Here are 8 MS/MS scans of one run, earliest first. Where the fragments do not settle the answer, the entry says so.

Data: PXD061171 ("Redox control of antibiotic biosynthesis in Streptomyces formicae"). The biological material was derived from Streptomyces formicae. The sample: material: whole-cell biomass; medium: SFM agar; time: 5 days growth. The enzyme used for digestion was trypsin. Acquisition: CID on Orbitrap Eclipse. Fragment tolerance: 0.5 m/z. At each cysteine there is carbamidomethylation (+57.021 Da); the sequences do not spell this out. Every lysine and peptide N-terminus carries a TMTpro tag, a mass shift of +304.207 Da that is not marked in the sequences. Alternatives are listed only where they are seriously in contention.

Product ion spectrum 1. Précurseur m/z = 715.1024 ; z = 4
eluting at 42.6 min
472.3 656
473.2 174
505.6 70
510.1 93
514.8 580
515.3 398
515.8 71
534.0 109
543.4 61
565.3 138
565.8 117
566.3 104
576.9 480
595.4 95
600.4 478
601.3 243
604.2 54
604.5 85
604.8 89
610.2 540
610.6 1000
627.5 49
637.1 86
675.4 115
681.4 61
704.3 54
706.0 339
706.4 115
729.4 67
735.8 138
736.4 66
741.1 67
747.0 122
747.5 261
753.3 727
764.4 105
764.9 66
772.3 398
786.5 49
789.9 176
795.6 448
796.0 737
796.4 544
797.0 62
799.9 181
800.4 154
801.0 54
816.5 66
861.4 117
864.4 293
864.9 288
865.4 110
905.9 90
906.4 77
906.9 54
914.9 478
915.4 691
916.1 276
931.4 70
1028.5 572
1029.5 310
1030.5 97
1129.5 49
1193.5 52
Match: unknown

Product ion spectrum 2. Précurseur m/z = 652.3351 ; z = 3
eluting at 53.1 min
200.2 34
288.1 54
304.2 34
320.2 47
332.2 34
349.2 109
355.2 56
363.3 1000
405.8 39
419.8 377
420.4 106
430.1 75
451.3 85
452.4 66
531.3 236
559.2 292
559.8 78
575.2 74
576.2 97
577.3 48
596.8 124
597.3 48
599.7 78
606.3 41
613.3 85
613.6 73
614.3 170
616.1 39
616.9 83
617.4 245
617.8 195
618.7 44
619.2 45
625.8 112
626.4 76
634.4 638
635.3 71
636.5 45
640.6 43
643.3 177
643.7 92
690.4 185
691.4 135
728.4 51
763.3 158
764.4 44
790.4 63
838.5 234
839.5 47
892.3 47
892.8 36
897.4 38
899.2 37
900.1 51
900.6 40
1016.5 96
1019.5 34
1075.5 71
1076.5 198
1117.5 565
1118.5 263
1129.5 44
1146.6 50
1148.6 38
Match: unassigned

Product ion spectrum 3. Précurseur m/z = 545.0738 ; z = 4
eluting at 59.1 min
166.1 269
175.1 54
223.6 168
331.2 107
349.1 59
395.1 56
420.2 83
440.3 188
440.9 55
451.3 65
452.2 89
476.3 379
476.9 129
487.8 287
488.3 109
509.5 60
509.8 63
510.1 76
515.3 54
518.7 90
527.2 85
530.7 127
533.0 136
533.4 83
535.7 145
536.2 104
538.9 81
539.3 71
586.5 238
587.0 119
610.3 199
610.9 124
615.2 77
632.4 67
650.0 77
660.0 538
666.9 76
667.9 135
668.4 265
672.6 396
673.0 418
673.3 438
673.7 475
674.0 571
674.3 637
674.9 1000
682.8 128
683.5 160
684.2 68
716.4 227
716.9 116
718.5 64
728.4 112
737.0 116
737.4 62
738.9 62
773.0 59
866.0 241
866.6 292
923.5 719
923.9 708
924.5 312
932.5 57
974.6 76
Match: none found

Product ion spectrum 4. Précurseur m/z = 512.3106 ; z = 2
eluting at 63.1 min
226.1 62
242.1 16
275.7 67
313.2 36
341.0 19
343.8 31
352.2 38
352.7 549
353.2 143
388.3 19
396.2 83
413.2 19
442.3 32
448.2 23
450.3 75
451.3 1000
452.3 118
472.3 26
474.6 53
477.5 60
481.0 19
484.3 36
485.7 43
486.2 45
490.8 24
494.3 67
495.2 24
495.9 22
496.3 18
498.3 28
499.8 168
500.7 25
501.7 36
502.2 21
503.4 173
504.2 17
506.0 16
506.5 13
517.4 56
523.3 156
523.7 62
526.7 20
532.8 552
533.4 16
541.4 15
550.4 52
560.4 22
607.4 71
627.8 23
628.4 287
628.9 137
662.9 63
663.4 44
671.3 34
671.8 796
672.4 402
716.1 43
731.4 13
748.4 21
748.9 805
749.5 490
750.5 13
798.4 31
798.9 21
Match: no confident match

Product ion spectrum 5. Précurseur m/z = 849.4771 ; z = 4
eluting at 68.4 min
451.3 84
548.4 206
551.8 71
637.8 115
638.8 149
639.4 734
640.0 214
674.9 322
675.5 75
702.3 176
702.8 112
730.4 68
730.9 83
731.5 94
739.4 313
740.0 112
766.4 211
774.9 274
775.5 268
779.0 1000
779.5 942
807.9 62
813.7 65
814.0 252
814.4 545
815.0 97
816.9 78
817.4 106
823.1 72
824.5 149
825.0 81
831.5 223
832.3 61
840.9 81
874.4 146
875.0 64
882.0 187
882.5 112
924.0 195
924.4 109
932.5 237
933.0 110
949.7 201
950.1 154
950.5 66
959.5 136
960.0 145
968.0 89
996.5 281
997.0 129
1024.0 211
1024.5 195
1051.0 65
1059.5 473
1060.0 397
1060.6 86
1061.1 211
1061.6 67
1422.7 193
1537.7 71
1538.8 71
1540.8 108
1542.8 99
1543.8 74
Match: unassigned

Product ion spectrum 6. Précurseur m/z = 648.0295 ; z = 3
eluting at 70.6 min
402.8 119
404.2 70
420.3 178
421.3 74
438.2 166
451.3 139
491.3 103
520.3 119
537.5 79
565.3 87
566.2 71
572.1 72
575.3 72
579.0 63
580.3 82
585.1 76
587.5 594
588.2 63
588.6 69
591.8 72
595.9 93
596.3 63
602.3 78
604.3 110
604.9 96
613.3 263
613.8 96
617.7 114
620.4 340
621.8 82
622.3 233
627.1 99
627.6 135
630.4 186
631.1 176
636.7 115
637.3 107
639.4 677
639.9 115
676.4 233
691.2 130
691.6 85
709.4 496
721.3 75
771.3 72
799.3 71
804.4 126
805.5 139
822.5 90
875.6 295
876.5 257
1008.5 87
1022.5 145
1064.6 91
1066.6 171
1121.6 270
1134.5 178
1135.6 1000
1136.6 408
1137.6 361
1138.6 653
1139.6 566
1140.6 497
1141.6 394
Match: none found

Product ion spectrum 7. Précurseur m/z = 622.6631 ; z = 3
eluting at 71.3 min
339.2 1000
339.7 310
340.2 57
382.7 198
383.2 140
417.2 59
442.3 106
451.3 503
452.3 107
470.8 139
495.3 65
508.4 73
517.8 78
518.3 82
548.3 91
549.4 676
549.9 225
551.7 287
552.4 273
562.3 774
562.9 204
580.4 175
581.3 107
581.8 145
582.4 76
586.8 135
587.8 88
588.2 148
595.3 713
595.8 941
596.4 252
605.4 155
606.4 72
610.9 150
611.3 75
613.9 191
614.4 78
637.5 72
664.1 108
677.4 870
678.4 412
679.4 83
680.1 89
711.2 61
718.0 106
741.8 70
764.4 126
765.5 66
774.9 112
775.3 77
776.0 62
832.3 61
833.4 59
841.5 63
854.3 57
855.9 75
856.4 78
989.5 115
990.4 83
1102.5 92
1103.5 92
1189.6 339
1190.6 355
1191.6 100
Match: DGFSYDLSPEK (90%)
Molecular formula: C72[13C]14H130N14[15N]4O27 | Share of listed intensity explained: 41% | Order not shown by the fragments: D1-S4, Y5-D6
Assigned peaks:
339.2: y3++
382.7: y4++
451.3: y1
452.3: y1 isotope
495.3: b6++
551.7: b7++
580.4: y2
595.3: b8++
677.4: y3
678.4: y3 isotope
711.2: b4
764.4: y4
765.5: y4 isotope
856.4: b5-H2O
989.5: b6
990.4: b6 isotope
1102.5: b7
1189.6: b8

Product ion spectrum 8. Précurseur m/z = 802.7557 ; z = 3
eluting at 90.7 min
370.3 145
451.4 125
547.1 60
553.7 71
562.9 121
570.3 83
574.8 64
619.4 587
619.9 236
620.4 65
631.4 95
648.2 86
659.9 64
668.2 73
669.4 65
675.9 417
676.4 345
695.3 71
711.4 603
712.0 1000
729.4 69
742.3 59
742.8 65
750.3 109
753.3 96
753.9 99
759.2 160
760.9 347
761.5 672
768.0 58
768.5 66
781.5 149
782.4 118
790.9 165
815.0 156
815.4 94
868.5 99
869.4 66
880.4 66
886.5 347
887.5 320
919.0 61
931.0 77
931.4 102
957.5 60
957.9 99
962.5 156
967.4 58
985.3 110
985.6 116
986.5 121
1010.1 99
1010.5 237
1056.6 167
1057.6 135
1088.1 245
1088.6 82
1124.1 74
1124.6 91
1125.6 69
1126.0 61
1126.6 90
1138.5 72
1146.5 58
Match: unassigned